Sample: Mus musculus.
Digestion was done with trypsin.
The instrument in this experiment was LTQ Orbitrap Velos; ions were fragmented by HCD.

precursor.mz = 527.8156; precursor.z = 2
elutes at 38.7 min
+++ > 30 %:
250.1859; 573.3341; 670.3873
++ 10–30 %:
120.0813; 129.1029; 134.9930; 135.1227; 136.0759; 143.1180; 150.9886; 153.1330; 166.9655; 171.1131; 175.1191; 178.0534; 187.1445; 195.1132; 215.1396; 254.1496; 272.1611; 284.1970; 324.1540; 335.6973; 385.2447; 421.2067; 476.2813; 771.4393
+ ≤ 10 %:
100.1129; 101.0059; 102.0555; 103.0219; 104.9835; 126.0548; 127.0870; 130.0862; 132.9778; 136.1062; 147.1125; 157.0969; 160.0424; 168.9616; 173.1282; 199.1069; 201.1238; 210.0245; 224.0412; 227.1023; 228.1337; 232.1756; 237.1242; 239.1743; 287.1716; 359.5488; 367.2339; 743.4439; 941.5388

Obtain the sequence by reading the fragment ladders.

The precursor ion (m/z 527.8156, charge 2+) has a neutral mass of 1053.617 Da.

From a start of water plus a proton (19.018), the y ions read from the C-terminal end:
y1 153.1330: +134.1152 = K(+6.02)
y2 250.1859: +97.0529 = P
y4 476.2813: +226.0954 = perhaps E + P (order unknown)
y5 573.3341: +97.0528 = P
y6 670.3873: +97.0532 = P
y7 771.4393: +101.0520 = T
y9 941.5388: +170.0995 = perhaps A + V, or G + L/I (order unknown)
Difference between MH+ and the last y ion: 113.09 = L/I

b-ion series, N-terminus onward, starting at 1.007 (a proton):
b2 171.1131: +170.1058 = perhaps A + V, or G + L/I (order unknown)
b3 284.1970: +113.0839 = L/I
b4 385.2447: +101.0477 = T

The complement of y 941.5388 lies 57.02 from b 171.1131: G

So far the sequence reads LGLTPP<gap 226.0954>PK(+6), with masses in place of the unread parts. Each L may be isoleucine.

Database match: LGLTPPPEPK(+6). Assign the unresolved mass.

Gap 226.0954 -> PE (226.095)
Calculated mass 1053.617 Da; observed 1053.617 Da.

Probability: 0.99
Peak identities:
* 153.1330 = y1 +K(+6)
* 250.1859 = y2 +P
* 476.2813 = y4 +PE
* 573.3341 = y5 +P
* 287.1716 = y5^2
* 670.3873 = y6 +P
* 335.6973 = y6^2
* 771.4393 = y7 +T
* 941.5388 = y9 +GL
* 171.1131 = b2 +LG
* 284.1970 = b3 +L
* 385.2447 = b4 +T
* 135.1227 = y1-H2O
* 136.1062 = y1-NH3
* 232.1756 = y2-H2O
* 367.2339 = b4-H2O
* 143.1180 = a2
* 187.1445 = int LT-CO
* 195.1132 = int PP
* 199.1069 = int TP
* 215.1396 = int LT
* 227.1023 = int PE
* 254.1496 = int GLT-H2O
* 272.1611 = int GLT
* 324.1540 = int PPE
* 421.2067 = int PPPE
* 102.0555 = imm(E)